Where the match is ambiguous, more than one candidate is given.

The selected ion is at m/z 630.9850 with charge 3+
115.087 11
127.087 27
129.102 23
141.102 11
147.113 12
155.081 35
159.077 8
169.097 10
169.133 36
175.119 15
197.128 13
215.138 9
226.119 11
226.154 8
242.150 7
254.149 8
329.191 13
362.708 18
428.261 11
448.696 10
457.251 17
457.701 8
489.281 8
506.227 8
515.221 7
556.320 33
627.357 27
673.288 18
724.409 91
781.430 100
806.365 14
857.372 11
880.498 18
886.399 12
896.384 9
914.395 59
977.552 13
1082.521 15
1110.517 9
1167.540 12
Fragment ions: 127.087 (internal GP-28), 141.102 (internal PA-28), 155.081 (internal GP), 159.077 (internal TG), 169.097 (internal PA), 169.133 (internal PV-28), 175.119 (y1), 197.128 (internal PV), 226.119 (internal GPA), 254.149 (internal GPV), 329.191 (y3), 362.708 (y8^2+), 428.261 (y4), 448.696 (b10-18^2+), 457.701 (b10^2+), 489.281 (y11^2+), 506.227 (b11^2+), 515.221 (b5), 556.320 (y6), 627.357 (y7), 673.288 (b7), 724.409 (y8), 781.430 (y9), 857.372 (b9), 880.498 (y10), 886.399 (a10), 896.384 (b10-18), 914.395 (b10), 977.552 (y11), 1082.521 (a12), 1110.517 (b12), 1167.540 (b13)
Candidates: {"GN(deam)RGETGPSGPVGPAGAVGPR": "99%"}
Modifications: deamidation on N2 | Mass error: -0.6 ppm | Source protein: Collagen alpha-2(I) chain (COL1A2, P08123) | Residues: 976-996 | Protein's organism: Homo sapiens

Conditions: Organism: Homo sapiens. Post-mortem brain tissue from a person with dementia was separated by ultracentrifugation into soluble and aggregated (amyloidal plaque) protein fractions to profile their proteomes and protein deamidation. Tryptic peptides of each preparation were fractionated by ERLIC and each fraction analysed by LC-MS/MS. Conditions of this sample: run type: fraction series; material: post-mortem brain tissue; clinical group: dementia; fraction: ERLIC fraction 07. Fragmentation method: HCD.